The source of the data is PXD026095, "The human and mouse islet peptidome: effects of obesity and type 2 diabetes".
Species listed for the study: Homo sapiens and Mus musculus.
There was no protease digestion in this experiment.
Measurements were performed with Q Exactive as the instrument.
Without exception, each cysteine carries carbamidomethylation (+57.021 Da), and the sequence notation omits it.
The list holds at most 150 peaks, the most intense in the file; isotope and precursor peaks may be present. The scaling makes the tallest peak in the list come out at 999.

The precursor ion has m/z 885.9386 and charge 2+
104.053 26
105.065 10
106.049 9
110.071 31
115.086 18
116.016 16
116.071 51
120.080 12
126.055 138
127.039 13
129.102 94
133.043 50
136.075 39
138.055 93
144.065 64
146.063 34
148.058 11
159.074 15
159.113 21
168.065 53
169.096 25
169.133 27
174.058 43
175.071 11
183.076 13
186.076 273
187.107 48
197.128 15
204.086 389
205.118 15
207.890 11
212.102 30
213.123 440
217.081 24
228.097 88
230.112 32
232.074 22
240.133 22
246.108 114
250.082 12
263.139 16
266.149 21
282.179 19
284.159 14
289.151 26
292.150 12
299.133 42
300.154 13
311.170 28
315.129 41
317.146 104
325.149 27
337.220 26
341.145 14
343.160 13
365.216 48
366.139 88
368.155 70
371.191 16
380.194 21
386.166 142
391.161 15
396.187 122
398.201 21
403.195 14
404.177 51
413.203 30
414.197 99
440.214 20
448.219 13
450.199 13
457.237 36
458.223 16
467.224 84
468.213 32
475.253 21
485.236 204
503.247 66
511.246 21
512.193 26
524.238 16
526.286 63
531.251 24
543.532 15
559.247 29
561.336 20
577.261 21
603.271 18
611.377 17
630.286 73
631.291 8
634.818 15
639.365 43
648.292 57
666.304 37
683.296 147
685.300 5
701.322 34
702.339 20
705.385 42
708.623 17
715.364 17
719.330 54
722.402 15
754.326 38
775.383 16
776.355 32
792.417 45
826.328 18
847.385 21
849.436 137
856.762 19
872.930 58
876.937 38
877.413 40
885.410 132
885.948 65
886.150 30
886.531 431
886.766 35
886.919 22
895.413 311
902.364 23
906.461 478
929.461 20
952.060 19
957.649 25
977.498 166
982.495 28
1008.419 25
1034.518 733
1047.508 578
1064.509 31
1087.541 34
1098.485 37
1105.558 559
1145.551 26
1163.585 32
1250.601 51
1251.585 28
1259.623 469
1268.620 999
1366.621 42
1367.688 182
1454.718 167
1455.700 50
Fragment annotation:
* 106.049 = y1
* 136.075 = Y immonium
* 159.074 = internal-SA
* 175.071 = b2
* 187.107 = y2-H2O
* 205.118 = y2
* 212.102 = internal-SAA-H2O
* 228.097 = b3-H2O
* 230.112 = internal-SAA
* 246.108 = b3
* 263.139 = internal-VY
* 289.151 = a4
* 292.150 = y3
* 299.133 = b4-H2O
* 317.146 = b4
* 386.166 = b5-H2O
* 404.177 = b5
* 475.253 = a6
* 485.236 = b6-H2O
* 503.247 = b6
* 561.336 = y5
* 634.818 = y14++
* 648.292 = b7-H2O
* 666.304 = b7
* 705.385 = y7
* 719.330 = b8-H2O
* 775.383 = y8-NH3
* 776.355 = b9-H2O
* 792.417 = y8
* 847.385 = b10-H2O
* 849.436 = y9
* 876.937 = prec-H2O++
* 877.413 = prec-NH3++
* 906.461 = y10
* 977.498 = y11
* 1034.518 = y12
* 1087.541 = y13-H2O
* 1105.558 = y13
* 1250.601 = y14-H2O
* 1251.585 = y14-NH3
* 1268.620 = y14
* 1366.621 = b16
* 1367.688 = y15
* 1454.718 = y16
Peptide call: SSAASVYAGAGGSGSRISVS
Assignment confidence: high, 99%
Competing matches: none found
PTMs: none
Formula: C72H119N23O29
Calculated mass: 1769.8544 Da
Precursor mass error: +4.7 ppm
Explained intensity: 45%
Cleavages seen: 17 of 19
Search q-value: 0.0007
Measured neutral mass: 1769.863 Da
Residues whose order the peaks leave open: G14-S15